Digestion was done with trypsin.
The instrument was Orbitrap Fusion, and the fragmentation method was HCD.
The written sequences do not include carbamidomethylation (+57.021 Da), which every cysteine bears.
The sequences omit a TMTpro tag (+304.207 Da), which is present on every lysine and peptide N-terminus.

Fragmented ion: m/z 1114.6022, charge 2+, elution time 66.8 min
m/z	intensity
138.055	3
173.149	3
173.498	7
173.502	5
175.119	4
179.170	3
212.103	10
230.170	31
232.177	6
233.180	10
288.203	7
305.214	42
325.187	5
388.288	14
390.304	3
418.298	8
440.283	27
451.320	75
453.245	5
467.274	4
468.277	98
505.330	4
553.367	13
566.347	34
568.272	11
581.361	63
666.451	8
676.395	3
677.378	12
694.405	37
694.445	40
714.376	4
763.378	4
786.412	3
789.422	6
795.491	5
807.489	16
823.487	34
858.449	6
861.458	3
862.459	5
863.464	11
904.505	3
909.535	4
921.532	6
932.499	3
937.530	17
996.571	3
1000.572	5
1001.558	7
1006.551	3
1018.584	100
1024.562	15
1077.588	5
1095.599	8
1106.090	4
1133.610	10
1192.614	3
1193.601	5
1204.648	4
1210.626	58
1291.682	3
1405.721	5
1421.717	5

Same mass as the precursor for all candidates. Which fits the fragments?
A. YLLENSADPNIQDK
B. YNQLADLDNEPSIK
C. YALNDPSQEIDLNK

A.

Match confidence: 99%
Peak assignments:
212.103 → PN internal
305.214 → tag ion
325.187 → PNI internal
440.283 → a1
451.320 → y1
453.245 → PNIQ internal
468.277 → b1
553.367 → a2
566.347 → y2
568.272 → PNIQD internal
581.361 → b2
666.451 → a3
676.395 → y3-H2O
677.378 → y3-NH3
694.405 → y3
694.445 → b3
795.491 → a4
807.489 → y4
823.487 → b4
904.505 → y5-NH3
909.535 → a5
921.532 → y5
937.530 → b5
996.571 → a6
1000.572 → y6-H2O
1001.558 → y6-NH3
1006.551 → b6-H2O
1018.584 → y6
1024.562 → b6
1077.588 → b7-H2O
1095.599 → b7
1106.090 → prec-NH3 2+
1133.610 → y7
1192.614 → b8-H2O
1193.601 → b8-NH3
1204.648 → y8
1210.626 → b8
1291.682 → y9
1405.721 → y10
1421.717 → b10